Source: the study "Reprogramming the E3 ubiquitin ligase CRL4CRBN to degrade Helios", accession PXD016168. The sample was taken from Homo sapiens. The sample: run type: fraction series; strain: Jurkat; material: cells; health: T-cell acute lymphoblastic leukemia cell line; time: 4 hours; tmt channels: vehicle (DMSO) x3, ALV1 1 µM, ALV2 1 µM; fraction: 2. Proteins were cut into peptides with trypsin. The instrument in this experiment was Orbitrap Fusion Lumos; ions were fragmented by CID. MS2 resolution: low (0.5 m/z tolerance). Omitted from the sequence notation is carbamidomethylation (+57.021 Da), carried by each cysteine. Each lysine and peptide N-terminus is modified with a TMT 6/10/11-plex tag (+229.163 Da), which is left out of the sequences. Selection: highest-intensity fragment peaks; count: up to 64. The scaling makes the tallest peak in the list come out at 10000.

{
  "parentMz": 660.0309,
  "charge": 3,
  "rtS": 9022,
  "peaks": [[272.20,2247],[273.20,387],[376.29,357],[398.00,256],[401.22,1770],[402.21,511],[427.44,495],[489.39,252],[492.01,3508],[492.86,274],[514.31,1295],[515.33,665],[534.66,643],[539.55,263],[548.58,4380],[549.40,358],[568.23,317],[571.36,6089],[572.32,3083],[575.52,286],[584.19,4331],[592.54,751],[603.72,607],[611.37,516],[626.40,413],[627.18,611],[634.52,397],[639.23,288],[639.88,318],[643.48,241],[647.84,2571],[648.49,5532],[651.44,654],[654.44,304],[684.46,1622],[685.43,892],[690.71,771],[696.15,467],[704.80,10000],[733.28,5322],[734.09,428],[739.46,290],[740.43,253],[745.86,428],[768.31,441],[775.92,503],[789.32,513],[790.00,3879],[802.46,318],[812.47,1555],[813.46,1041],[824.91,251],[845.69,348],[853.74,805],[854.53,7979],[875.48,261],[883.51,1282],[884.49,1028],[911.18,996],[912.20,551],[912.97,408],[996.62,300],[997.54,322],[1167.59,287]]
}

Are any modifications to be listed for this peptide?
No reportable modification.

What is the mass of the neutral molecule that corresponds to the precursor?
First m/z − 1.00728, then × 3: 1977.071 Da.

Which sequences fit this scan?
HCVLNELAQLGLEPR (confidence 99%)

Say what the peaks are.
- 272.20: y2
- 401.22: y3
- 514.31: y4
- 571.36: y5
- 684.46: y6
- 812.47: y7
- 883.51: y8
- 996.62: y9
- 626.40: b3
- 739.46: b4
- 492.01: b6^2
- 548.58: b7^2
- 584.19: b8^2
- 647.84: b9^2
- 704.80: b10^2
- 733.28: b11^2
- 853.74: b13^2
- 402.21: y3 13C
- 572.32: y5 13C
- 685.43: y6 13C
- 813.46: y7 13C

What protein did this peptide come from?
Torsin-2A (TOR2A, Q5JU69), residues 270 to 284.

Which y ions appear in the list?
y2, y3, y4, y5, y6, y7, y8 and y9.